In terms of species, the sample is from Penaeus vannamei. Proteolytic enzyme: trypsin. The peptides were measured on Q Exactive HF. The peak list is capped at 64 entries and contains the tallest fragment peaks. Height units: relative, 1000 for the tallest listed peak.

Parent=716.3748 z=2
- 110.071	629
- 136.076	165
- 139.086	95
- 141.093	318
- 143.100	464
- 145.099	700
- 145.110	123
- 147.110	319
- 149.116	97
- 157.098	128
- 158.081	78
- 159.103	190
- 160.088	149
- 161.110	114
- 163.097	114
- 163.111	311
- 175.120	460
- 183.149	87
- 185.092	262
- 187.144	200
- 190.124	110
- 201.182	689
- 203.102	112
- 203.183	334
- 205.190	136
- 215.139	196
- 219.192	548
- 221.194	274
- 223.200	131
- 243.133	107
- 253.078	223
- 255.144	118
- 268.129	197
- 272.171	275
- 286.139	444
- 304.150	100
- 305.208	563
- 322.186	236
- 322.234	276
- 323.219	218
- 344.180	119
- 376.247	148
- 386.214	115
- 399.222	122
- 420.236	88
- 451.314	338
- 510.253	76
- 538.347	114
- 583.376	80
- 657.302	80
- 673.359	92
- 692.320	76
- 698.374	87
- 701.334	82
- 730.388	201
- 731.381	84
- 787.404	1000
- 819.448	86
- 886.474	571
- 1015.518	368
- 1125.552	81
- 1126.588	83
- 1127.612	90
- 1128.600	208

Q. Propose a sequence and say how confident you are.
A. TTTLEVGGGSTGVPR (prob. 0.99)

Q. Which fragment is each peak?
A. 787.404 = y9, 886.474 = y10, 175.120 = y1, 286.139 = b3-H2O, 1015.518 = y11, 272.171 = y2, 185.092 = b2-H2O, 1128.600 = y12, 730.388 = y8, 399.222 = b4-H2O, 344.180 = internal TLE, 255.144 = y2-NH3, 203.102 = b2, 304.150 = b3, 673.359 = y7

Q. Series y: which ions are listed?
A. y1, y2, y7, y8, y9, y10, y11 and y12.

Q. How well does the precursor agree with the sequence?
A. Calc. m/z 716.3755, error -1.0 ppm.

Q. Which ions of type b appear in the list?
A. b2 and b3.